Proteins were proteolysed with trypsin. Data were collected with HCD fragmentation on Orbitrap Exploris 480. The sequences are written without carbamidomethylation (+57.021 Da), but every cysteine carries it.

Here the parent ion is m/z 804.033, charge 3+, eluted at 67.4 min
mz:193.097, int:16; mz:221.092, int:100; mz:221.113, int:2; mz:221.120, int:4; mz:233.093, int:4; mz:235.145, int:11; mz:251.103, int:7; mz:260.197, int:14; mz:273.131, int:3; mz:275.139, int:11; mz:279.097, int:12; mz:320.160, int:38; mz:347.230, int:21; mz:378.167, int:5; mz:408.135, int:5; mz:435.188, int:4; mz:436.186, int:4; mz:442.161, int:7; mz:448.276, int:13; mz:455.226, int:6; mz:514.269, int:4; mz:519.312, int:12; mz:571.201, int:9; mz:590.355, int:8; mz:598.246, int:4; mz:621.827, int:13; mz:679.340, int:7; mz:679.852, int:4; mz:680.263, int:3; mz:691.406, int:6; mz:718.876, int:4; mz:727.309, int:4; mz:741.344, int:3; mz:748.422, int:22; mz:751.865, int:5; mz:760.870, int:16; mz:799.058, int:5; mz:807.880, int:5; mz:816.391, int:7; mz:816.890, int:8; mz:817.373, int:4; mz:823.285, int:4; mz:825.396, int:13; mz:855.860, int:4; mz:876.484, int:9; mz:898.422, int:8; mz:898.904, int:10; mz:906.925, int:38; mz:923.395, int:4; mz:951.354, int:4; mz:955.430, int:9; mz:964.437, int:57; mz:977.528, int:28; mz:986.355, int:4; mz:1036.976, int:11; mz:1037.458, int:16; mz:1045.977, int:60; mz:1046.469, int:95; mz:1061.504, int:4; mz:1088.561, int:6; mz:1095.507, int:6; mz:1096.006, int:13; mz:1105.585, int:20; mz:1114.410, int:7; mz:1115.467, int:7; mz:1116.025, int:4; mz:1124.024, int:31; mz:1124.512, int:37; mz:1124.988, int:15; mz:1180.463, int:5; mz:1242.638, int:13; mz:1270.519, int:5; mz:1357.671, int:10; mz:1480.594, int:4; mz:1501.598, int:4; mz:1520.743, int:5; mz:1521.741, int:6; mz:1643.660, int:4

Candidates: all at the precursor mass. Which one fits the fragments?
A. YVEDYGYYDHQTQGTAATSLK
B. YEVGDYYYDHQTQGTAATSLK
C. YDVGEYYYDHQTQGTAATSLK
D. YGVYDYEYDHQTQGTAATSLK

Pick D, YGVYDYEYDHQTQGTAATSLK. Totals of matched b and y ions: 17 for A, 17 for B, 20 for C and 25 for D.

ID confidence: 99%
Fragment assignments:
y2+	260.20
y3+	347.23
y4+	448.28
y5+	519.31
y6+	590.36
y7+	691.41
y8+	748.42
y9+	876.48
y10+	977.53
y11+	1105.59
y12+	1242.64
y12++	621.83
y13+	1357.67
y13++	679.34
y14+	1520.74
y14++	760.87
y15++	825.40
y16++	906.93
y17++	964.44
y18++	1045.98
y19++	1095.51
y20++	1124.02
b2+	221.09
b3+	320.16
b5+	598.25
y11-NH3+	1088.56
y14-H2O++	751.87
y15-H2O++	816.39
y15-NH3++	816.89
y16-NH3++	898.42
y17-H2O++	955.43
y18-H2O++	1036.98
y18-NH3++	1037.46
a2+	193.10
int YD-CO	251.10
int YD	279.10
int VYD	378.17
int GVYD	435.19
int YDY	442.16
int YDYE	571.20
y19++ isotope	1096.01
y14+ isotope	1521.74